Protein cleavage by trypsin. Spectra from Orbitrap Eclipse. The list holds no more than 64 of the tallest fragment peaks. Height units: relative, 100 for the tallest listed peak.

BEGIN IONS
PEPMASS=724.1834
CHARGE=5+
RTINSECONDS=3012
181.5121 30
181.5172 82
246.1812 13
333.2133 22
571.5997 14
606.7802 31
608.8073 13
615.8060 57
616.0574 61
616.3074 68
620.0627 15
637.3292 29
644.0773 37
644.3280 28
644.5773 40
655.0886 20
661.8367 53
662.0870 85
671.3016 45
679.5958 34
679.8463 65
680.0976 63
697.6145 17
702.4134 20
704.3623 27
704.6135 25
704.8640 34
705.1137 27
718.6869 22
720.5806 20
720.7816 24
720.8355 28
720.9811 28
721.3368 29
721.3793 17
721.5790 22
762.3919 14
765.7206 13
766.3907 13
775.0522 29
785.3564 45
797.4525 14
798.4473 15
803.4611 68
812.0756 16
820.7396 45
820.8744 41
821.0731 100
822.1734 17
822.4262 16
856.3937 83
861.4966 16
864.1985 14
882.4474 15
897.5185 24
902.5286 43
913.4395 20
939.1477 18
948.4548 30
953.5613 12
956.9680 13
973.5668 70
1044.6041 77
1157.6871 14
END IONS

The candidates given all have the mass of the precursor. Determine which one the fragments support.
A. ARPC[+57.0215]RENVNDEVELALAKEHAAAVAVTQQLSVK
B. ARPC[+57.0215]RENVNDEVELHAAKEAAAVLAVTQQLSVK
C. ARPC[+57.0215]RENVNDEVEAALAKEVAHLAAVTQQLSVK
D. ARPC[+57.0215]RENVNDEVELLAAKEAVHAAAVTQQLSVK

Select C (ARPC[+57.0215]RENVNDEVEAALAKEVAHLAAVTQQLSVK). Matched b and y fragment ions: 10 for A, 10 for B, 20 for C and 11 for D.

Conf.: 99%
What each peak is: b22+++ isotope = 821.0731; b15++ = 856.3937; y10+ = 1044.6041; y9+ = 973.5668; y7+ = 803.4611; b13++ = 785.3564; b22+++ = 820.7396; b11++ = 671.3016; y8+ = 902.5286; b14++ = 820.8744; b10++ = 606.7802; b17++ = 948.4548; b12++ isotope = 721.3368; b21+++ = 775.0522; b12++ = 720.8355; prec-NH3^5 isotope = 720.9811; prec-NH3^5 = 720.7816; y3+ = 333.2133; y6+ = 702.4134; prec-H2O^5 = 720.5806; y16++ = 861.4966; y15++ = 797.4525; y11+ = 1157.6871; y2+ = 246.1812; y18++ = 953.5613